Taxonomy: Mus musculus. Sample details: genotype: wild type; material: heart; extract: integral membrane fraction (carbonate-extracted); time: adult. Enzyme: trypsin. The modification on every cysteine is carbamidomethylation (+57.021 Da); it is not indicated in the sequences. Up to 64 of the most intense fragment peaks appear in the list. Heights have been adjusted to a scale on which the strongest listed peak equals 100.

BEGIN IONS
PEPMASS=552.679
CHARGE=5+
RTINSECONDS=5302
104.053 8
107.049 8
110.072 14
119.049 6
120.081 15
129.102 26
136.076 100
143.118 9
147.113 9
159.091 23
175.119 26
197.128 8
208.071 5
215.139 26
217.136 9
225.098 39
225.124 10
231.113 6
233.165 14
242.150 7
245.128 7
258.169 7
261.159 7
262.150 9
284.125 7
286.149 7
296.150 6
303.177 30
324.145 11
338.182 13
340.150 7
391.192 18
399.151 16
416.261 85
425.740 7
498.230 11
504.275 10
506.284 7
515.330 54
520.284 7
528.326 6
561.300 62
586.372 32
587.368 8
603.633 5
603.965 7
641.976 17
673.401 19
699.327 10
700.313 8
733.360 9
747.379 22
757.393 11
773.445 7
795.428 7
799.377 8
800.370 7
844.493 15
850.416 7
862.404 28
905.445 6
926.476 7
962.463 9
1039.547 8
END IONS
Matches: {"SHIDKTLMLNEDKPADDYSAVLQR": "99%"}
Chemical formula: C118H191N33O41S
Theoretical neutral mass: 2758.3596 Da
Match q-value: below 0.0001
Precursor neutral mass: 2758.359 Da
Order taken from the database: S1-H2, D4-L7, N10-D16
Matched peaks:
175.119	y1
303.177	y2
416.261	y3
515.330	y4
258.169	y4^2
586.372	y5
673.401	y6
225.098	b2
338.182	b3
795.428	b7
926.476	b8
520.284	b9^2
603.633	b16^3
962.463	b17^2
641.976	b17^3
286.149	y2-NH3
197.128	int. TL-H2O
215.139	int. TL
242.150	int. LQ
284.125	int. PAD
399.151	int. PADD
104.053	M immonium
110.072	H immonium
136.076	Y immonium
603.965	b16^3 isotope